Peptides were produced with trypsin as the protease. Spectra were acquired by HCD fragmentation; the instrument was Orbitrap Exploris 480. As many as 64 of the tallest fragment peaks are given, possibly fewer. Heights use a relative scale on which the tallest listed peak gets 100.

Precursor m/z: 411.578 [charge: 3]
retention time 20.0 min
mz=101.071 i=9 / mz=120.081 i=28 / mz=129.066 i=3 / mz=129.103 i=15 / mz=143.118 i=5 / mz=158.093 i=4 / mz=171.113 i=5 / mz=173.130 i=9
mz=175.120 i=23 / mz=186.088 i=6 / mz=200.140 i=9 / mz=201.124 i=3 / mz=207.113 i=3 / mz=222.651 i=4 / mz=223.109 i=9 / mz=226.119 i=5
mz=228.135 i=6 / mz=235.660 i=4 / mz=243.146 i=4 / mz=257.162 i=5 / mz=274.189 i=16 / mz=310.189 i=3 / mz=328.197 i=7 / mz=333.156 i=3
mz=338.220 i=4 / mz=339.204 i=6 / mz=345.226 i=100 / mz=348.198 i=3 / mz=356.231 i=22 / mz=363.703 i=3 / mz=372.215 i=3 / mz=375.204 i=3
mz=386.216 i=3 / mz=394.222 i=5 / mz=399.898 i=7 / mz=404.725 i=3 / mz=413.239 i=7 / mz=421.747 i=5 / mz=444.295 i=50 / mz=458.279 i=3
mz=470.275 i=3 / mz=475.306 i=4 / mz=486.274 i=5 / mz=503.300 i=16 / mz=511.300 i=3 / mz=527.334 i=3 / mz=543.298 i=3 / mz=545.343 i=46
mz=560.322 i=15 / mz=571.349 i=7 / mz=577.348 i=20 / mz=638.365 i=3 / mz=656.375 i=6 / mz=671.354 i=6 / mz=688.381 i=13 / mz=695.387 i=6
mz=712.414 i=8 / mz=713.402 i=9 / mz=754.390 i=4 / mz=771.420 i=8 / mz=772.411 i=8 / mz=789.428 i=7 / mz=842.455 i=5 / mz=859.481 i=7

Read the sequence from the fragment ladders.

The uncharged mass of the precursor at m/z 411.578 (3+) is 1231.712 Da.

Take water plus a proton (19.018) as the start and read the y series from the C-terminus:
y1 175.120: +156.102 = R
y2 274.189: +99.069 = V
y3 345.226: +71.037 = A
y4 444.295: +99.069 = V
y5 545.343: +101.048 = T
From: last y ion; to: whole peptide (MH+); difference: 687.38 = a stretch that the mass alone does not identify

The b series goes from the N-terminus, and its starting value is a proton (1.007):
b2 243.146: +242.139 = maybe E + L/I, or K + N; order not shown
b3 356.231: +113.085 = L/I
b4 503.300: +147.069 = F
b5 560.322: +57.022 = G
b6 688.381: +128.059 = Q
b7 789.428: +101.047 = T

Putting the steps together: <gap 242.139>LFGQTVAVR. This is not a full sequence. Any L could be I.

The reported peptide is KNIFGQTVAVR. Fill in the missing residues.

242.139: KN, 242.138 by calculation
Peptide mass: 1231.704 Da (calculated).

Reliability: firm
Interpreted peaks: 101.071 is Imm-Q, 120.081 is Imm-F, 143.118 is internal VA-CO, 158.093 is y1-NH3, 171.113 is internal VA, 173.130 is internal TV-CO, 175.120 is y1, 186.088 is internal GQ, 200.140 is internal NI-CO, 201.124 is internal TV, 222.651 is y4 2+, 226.119 is b2-NH3, 228.135 is internal NI, 243.146 is b2, 257.162 is y2-NH3, 274.189 is y2, 328.197 is y3-NH3, 333.156 is internal FGQ, 338.220 is b3-H2O, 339.204 is b3-NH3, 345.226 is y3, 356.231 is b3, 375.204 is internal NIF, 386.216 is b7-H2O 2+, 444.295 is y4, 475.306 is a4, 486.274 is b4-NH3, 503.300 is b4, 527.334 is y5-H2O, 543.298 is b5-NH3, 545.343 is y5, 560.322 is b5, 656.375 is y6-NH3, 671.354 is b6-NH3, 688.381 is b6, 712.414 is y7-H2O, 713.402 is y7-NH3, 771.420 is b7-H2O, 789.428 is b7, 859.481 is y8-H2O